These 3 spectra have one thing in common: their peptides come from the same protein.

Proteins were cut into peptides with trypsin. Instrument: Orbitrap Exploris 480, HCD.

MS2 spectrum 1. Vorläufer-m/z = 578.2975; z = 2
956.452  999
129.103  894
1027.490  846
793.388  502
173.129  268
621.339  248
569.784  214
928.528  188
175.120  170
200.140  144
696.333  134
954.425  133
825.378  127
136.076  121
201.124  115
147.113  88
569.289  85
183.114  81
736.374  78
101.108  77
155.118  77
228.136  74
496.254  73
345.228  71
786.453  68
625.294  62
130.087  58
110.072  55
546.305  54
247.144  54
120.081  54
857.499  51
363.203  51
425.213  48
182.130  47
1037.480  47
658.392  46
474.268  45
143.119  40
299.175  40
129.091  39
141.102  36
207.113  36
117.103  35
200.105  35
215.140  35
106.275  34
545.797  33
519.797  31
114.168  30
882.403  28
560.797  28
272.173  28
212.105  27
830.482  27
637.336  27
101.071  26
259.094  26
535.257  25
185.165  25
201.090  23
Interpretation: KAYGDFEAVR (99%)
Marked peaks:
956.452 y8
1027.490 y9
793.388 y7
621.339 y5
569.784 parent-17^2
175.120 y1
200.140 b2
136.076 immonium Y
569.289 parent-18^2
183.114 b2-17
101.108 a1
345.228 y3
120.081 immonium F
363.203 b3
182.130 b2-18
474.268 y4
882.403 b8
535.257 b5
201.090 internal EA
Probable second peptide in the scan: VQAAQAAVLER (2+, m/z 578.33): b2 228.136, b3 299.175, y6 658.392, y7 786.453, y9 928.528

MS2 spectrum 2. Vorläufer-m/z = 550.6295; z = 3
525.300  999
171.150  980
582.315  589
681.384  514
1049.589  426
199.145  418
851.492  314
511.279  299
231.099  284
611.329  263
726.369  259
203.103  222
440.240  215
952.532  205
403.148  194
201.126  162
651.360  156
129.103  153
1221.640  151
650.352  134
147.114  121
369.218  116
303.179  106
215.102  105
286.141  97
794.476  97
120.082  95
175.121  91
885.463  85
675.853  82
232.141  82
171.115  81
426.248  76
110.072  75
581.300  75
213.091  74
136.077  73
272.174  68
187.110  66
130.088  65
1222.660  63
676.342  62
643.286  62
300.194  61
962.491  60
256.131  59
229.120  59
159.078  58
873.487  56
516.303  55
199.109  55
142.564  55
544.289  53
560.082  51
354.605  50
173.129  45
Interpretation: VVTEGDPTGLVAAHAGR (99%)
Marked peaks:
525.300 y11^2
171.150 a2
582.315 y6
681.384 y7
1049.589 y11
199.145 b2
851.492 y9
511.279 y5
231.099 internal TE
611.329 y13^2
726.369 y15^2
203.103 internal TE-28
440.240 y4
952.532 y10
403.148 internal TEGD
201.126 internal VT
1221.640 y13
369.218 internal PTGL
303.179 y3
794.476 y8
175.121 y1
675.853 y14^2
232.141 y2
171.115 internal GL
426.248 y9^2
110.072 immonium H
213.091 internal DP
300.194 b3
256.131 internal PTG
159.078 internal TG
199.109 internal PT
173.129 internal VT-28

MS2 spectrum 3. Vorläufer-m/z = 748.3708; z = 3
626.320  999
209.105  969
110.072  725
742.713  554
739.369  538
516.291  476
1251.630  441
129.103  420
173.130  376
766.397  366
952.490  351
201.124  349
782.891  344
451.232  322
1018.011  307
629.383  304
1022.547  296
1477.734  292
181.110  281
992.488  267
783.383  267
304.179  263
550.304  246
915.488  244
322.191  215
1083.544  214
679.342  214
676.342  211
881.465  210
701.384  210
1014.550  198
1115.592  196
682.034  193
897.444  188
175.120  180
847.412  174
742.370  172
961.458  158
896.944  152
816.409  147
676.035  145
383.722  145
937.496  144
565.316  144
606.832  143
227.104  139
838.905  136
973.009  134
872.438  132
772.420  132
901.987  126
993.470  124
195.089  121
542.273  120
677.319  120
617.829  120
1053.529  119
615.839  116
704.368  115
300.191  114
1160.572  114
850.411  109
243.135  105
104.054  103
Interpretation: HALEVESPEPAMADHLAAAGAR (99%)
Marked peaks:
626.320 y13^2
209.105 b2
110.072 immonium H
739.369 y15^2
516.291 y6
1251.630 y13
952.490 y10
782.891 y16^2
451.232 b4
1018.011 y20^2
629.383 y7
1477.734 y15
181.110 a2
992.488 b9
304.179 b3-18
550.304 b5
322.191 b3
1083.544 y11
679.342 b6
881.465 y9
897.444 y18^2 isotope
175.120 y1
847.412 y17^2
742.370 parent-18^3
961.458 y19^2
896.944 y18^2
383.722 y8^2
227.104 internal PE
838.905 y17-17^2
542.273 y11^2
1053.529 y21^2
1160.572 b11
243.135 internal LE
104.054 immonium M

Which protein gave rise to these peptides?
ABC transporter (C3Y92_01235, A0A4P6HGR3, Solidesulfovibrio carbinolicus).

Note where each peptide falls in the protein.
KAYGDFEAVR (17-26), VVTEGDPTGLVAAHAGR (218-234), HALEVESPEPAMADHLAAAGAR (235-256).

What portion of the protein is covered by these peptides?
Out of 307 residues, 49; that is 16%.